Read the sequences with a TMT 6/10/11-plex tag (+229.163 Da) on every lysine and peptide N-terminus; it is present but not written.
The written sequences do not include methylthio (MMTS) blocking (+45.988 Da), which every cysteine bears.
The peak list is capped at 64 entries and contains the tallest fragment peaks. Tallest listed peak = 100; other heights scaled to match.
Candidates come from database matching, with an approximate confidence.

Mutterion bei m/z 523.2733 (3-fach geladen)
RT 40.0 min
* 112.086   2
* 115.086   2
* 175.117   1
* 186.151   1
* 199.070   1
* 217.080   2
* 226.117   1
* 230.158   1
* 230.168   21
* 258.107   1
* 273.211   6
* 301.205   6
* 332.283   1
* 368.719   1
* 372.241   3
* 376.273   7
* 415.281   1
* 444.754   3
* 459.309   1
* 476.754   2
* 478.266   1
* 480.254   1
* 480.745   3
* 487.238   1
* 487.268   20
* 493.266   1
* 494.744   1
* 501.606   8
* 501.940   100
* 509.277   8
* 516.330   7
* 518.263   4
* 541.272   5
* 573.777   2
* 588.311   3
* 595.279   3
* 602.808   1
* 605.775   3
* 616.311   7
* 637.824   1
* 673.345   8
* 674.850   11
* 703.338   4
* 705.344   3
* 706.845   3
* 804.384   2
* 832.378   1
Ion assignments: 112.086 imm. R-NH3, 230.168 cleaved tag, 273.211 a1, 301.205 b1, 368.719 y4²⁺, 372.241 b2, 376.273 y1, 444.754 y6-CH4SO²⁺, 459.309 y2-CH4SO, 476.754 y6²⁺, 487.268 b3, 494.744 b7²⁺, 501.940 precursor-CH4SO³⁺, 509.277 y7-CH4SO²⁺, 516.330 y3-CH4SO, 541.272 y7²⁺, 588.311 a4, 616.311 b4, 703.338 b5, 804.384 a6, 832.378 b6
Rank 1: AADESERGM(+15.99)K
How sure: confident, 99%
Mods: oxidation on M9
Formula: C58[13C]8H112N16[15N]2O23S
Precursor error: -6.2 ppm
Backbone bonds with an ion: 8 of 9
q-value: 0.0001
Stretches of unproven order: G8-M9

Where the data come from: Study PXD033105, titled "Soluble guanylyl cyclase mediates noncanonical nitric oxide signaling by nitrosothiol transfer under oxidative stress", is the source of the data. The study covers Mus musculus and Rattus norvegicus. The protease used was trypsin. Measurements were performed with Q Exactive HF as the instrument.